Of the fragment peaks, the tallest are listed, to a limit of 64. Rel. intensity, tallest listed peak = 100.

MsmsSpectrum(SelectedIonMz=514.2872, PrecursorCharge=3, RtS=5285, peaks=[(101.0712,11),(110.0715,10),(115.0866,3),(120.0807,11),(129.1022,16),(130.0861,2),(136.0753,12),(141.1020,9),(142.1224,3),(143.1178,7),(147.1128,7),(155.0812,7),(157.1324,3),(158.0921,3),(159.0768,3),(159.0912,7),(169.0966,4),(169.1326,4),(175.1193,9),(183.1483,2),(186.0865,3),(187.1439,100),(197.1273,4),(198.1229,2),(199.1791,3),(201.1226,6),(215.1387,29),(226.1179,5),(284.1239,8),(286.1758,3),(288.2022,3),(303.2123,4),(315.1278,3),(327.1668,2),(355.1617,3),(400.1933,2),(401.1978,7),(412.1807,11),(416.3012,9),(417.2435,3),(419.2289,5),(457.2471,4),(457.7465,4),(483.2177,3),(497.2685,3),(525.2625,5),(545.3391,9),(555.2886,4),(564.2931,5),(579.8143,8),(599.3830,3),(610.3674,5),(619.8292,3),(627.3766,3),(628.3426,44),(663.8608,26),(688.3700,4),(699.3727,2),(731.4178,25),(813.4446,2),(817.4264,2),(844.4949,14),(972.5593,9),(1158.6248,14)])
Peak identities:
m/z 147.1128: y1 +K
m/z 303.2123: y2 +R
m/z 416.3012: y3 +I
m/z 545.3391: y4 +E
m/z 731.4178: y5 +W
m/z 844.4949: y6 +I
m/z 972.5593: y7 +Q
m/z 1158.6248: y9 +GE
m/z 579.8143: y9++
m/z 628.3426: y10++ +P
m/z 419.2289: y10+++
m/z 663.8608: y11++ +A
m/z 215.1387: b2 +TI
m/z 286.1758: b3 +A
m/z 129.1022: y1-H2O
m/z 130.0861: y1-NH3
m/z 619.8292: y10-NH3++
m/z 197.1273: b2-H2O
m/z 187.1439: a2
m/z 141.1020: internal AP-CO
m/z 155.0812: internal PG
m/z 169.0966: internal AP
m/z 226.1179: internal APG
m/z 284.1239: internal PGE
m/z 315.1278: internal GEQ
m/z 355.1617: internal APGE
m/z 412.1807: internal PGEQ
m/z 525.2625: internal PGEQI
m/z 101.0712: Imm-Q
m/z 159.0912: Imm-W
Proposed peptide: TIAPGEQIWEIRK (99%)
Modifications: none
Matched intensity: 73%
Bonds covered: 10 of 12
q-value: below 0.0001
Protein match: Polypeptide N-acetylgalactosaminyltransferase 3 (Galnt3, P70419)
Residues: 581-593
Residues the ladder does not order: T1-I2, G5-E6

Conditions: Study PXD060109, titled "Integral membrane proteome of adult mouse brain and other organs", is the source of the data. Organism: Mus musculus. Experimental condition: genotype: wild type; material: intestine; extract: integral membrane fraction (carbonate-extracted); time: adult. Proteins were subjected to digestion with trypsin.